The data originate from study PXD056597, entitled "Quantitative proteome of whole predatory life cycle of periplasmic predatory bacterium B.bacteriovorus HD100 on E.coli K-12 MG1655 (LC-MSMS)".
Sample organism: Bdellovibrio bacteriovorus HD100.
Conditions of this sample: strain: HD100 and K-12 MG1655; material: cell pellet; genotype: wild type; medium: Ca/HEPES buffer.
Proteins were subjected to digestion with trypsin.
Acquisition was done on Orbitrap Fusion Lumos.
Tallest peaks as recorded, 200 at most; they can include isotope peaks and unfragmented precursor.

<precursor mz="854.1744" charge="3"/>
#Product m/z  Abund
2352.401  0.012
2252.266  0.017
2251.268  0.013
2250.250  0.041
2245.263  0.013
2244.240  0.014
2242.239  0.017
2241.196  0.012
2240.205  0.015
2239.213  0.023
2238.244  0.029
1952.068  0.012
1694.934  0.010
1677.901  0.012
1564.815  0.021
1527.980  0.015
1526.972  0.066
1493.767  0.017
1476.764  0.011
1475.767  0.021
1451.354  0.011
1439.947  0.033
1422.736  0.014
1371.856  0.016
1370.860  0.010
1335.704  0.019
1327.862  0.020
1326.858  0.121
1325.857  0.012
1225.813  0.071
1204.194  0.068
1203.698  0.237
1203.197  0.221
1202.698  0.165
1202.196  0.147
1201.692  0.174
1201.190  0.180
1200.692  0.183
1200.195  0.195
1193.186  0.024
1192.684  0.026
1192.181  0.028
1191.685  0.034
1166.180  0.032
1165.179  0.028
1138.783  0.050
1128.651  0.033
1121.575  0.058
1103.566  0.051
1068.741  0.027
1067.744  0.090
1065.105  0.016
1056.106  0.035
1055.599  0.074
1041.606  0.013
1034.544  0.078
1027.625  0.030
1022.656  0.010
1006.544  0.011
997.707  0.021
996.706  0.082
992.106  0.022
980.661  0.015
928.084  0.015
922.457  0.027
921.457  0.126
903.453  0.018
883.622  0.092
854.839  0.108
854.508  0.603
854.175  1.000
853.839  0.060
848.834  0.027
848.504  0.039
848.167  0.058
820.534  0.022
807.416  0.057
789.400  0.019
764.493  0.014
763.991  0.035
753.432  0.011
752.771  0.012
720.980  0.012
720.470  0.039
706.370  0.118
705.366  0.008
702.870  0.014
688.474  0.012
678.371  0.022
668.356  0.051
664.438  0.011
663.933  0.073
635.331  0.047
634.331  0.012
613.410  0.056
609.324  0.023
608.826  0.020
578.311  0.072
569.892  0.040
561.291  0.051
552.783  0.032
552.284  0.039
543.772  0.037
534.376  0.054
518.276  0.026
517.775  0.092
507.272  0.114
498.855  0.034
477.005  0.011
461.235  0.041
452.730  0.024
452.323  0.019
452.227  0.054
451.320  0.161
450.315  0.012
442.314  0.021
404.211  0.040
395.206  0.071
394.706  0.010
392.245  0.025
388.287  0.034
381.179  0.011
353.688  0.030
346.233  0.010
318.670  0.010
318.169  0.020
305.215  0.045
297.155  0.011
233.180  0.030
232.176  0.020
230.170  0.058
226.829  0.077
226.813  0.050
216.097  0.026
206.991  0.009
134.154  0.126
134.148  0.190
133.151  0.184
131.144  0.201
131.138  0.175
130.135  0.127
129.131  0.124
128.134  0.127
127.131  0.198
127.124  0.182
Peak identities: tag reporter at 127.124; tag reporter at 127.131; tag reporter at 128.134; tag reporter at 129.131; tag reporter at 130.135; tag reporter at 131.138; tag reporter at 131.144; tag reporter at 133.151; tag reporter at 134.148; tag reporter at 134.154; internal TN at 216.097; cleaved tag at 305.215; b1 at 392.245; y2²⁺ at 442.314; y1 at 451.320; y1+i at 452.323; y3²⁺ at 498.855; b2 at 507.272; y4²⁺ at 534.376; y5²⁺ at 569.892; b3 at 578.311; y6²⁺ at 613.410; b4 at 635.331; y7²⁺ at 663.933; y7²⁺+i at 664.438; a5 at 678.371; b5 at 706.370; y8²⁺ at 720.470; y9²⁺ at 763.991; y9²⁺+i at 764.493; b6-H2O at 789.400; b6 at 807.416; y10²⁺ at 820.534; prec-H2O³⁺ at 848.167; prec-H2O³⁺+i at 848.504; prec-H2O³⁺+2i at 848.834; prec³⁺ at 854.175; prec³⁺+i at 854.508; prec³⁺+2i at 854.839; y2 at 883.622; b7-H2O at 903.453; b7 at 921.457; b7+i at 922.457; y12²⁺ at 928.084; y14²⁺ at 992.106; y3 at 996.706; y3+i at 997.707; a8 at 1006.544; y15²⁺ at 1027.625; b8 at 1034.544; b16²⁺ at 1055.599; b16²⁺+i at 1056.106; y4 at 1067.744; y4+i at 1068.741; b9-H2O at 1103.566; b9 at 1121.575; y5 at 1138.783; y6 at 1225.813; y7 at 1326.858; y7+i at 1327.862; b11 at 1335.704; b12 at 1422.736; y8 at 1439.947; b13-H2O at 1475.767; b13-H2O+i at 1476.764; b13 at 1493.767; y9 at 1526.972; y9+i at 1527.980; b14 at 1564.815; b15 at 1677.901
Leading candidate: (tmtpro)-SDAGATNLSITSAALK(tmtpro)K(tmtpro)
Reliability: very strong, 99%
Theoretical neutral mass: 2559.5054 Da | Share of listed intensity explained: 65% | Bond coverage: 16 of 16 | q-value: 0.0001 | Taxon: Bdellovibrio bacteriovorus | Order not shown by the fragments: none